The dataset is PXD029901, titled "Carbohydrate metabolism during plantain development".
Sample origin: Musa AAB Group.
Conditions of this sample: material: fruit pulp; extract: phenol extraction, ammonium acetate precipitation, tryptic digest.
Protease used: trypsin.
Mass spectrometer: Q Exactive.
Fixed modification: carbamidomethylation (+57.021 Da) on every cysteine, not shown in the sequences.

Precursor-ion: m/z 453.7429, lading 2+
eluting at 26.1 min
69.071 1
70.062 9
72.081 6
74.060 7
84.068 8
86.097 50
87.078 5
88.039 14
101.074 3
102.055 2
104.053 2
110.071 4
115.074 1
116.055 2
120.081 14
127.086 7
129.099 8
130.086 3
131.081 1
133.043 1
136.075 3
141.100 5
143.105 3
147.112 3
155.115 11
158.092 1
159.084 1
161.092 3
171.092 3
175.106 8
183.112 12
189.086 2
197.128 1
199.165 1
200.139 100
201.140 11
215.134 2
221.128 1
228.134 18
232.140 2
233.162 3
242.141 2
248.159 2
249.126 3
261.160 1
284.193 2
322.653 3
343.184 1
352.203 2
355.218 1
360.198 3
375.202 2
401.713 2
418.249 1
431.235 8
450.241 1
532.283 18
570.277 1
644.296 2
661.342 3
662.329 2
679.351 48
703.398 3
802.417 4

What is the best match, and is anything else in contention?
NIFTAQGR - very high

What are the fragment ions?
ion	m/z
T immonium	74.06
L/I immonium	86.10
F immonium	120.08
y1-17	158.09
a2	200.14
a2+i	201.14
b2	228.13
y2	232.14
internal IF-28	233.16
internal IF	261.16
y3	360.20
b3	375.20
y4	431.24
y5	532.28
y6-18	661.34
y6-17	662.33
y6	679.35

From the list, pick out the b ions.
b2 and b3.

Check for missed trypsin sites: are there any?
No.